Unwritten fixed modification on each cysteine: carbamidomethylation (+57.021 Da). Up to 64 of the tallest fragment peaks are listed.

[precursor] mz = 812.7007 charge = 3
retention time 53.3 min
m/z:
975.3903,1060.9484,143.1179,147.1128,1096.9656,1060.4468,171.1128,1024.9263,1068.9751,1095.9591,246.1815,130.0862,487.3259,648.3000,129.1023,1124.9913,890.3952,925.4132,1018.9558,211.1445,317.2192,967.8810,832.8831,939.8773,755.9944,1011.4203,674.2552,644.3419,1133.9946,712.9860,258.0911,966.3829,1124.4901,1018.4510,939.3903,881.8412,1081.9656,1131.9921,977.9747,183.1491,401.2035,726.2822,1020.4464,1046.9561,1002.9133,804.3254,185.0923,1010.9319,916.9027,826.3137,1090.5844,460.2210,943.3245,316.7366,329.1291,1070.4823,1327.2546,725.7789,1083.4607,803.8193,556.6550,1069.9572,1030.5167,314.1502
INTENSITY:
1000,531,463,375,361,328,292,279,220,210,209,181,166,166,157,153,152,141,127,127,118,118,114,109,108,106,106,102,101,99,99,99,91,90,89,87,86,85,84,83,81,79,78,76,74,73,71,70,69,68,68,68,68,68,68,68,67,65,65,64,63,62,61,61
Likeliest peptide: AVETWADMNYQMGVLSDVAAVK with a calcium ion in place of two protons (+37.947 Da); the site is not settled
Posterior probability: 0.40
Neutral mass: 2435.080 Da
Interpreted peaks: 129.10 -> y(1)-H2O; 130.09 -> y(1)-NH3; 143.12 -> a(2); 147.11 -> y(1); 171.11 -> b(2); 246.18 -> y(2); 317.22 -> y(3); 401.20 -> b(4); 487.33 -> y(5); 712.99 -> y(19)+++; 916.90 -> y(17)-NH3++; 925.41 -> y(17)++; 1018.45 -> y(18)++; 1018.96 -> y(18)++ isotope; 1068.98 -> y(19)++; 1124.49 -> y(20)-H2O++; 1124.99 -> y(20)-NH3++

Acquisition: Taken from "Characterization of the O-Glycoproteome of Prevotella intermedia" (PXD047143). The origin of the sample is Prevotella intermedia ATCC 25611 = DSM 20706. The sample: strain: ATCC 25611. Peptides were generated by digestion with trypsin. The instrument in this experiment was Orbitrap Fusion Lumos.